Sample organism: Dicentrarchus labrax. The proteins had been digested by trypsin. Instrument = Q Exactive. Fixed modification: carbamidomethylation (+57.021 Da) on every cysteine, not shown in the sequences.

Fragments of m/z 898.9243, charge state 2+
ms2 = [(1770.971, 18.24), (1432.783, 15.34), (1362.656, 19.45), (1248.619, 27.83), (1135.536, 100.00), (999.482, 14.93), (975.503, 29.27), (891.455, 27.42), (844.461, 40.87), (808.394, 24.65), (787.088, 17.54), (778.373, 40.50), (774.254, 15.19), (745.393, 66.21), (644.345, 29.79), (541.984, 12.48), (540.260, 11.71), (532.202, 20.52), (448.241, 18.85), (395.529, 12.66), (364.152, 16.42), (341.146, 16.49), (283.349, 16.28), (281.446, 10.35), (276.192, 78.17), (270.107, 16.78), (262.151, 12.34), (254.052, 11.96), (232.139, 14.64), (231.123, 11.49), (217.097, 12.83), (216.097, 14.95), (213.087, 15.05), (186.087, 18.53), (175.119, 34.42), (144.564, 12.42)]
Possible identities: {"FDTANLCMVTGGANLGR": "99%"}
Modified residues: only the fixed ones
Chemical formula: C74H121N23O25S2
Precursor error: -0.3 ppm
From protein: Ribosomal protein S4 X-linked (rps4x, A0A8P4GPS9)
Stretches of unproven order: F1-T3, G11-L15
Ion assignments: y1 (175.119), int(AN) (186.087), int(TGG) (216.097), y2 (232.139), b3 (364.152), b5-NH3 (532.202), y7 (644.345), y8 (745.393), y9 (844.461), y10 (975.503), y11 (1135.536), y12 (1248.619), y13 (1362.656)